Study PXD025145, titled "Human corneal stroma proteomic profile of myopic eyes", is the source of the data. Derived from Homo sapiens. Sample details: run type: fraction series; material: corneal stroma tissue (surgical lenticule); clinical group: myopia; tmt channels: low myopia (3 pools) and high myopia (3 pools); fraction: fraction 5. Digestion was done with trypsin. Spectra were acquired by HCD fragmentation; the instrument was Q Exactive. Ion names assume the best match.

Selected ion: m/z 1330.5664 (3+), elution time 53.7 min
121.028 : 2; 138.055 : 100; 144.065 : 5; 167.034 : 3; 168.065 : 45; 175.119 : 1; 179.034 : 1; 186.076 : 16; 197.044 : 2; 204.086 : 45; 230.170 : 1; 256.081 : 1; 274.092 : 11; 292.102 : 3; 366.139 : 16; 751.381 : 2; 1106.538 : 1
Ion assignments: none made
Sequence: no reliable match